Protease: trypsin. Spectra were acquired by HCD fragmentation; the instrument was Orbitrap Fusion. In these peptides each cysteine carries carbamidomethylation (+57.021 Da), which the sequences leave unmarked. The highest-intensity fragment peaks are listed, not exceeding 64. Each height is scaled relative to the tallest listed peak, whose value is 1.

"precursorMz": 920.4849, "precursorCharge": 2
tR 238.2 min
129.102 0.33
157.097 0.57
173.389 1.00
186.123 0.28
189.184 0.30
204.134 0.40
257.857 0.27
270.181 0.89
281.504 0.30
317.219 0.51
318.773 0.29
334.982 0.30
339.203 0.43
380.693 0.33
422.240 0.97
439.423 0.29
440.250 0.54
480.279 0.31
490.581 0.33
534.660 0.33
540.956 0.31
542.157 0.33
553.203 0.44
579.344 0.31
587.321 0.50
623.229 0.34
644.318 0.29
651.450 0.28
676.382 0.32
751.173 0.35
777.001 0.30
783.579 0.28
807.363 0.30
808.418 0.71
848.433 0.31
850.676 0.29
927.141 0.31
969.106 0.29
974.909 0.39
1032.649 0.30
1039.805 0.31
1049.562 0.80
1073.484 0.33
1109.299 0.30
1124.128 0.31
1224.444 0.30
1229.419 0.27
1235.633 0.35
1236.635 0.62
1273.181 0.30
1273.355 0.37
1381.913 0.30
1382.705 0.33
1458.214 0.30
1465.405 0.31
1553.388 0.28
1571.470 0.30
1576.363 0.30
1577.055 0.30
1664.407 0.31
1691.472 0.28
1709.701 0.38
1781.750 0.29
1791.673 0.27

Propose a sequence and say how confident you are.
[Carbamyl]-IISTFWGALGGDVYLGK (confidence 90%)

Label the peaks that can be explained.
a1 129.10
b1 157.10
y2-18 186.12
y2 204.13
b2 270.18
y3 317.22
b3-18 339.20
b4-18 440.25
y4 480.28
y5 579.34
b5-18 587.32
y8 808.42
b7 848.43
y11 1049.56
y12 1235.63
y13 1382.71

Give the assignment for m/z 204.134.
The signal at m/z 204.134 corresponds to y2, namely the last 2 residues (GK), charge 1+.

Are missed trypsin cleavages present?
Missed cleavages: none.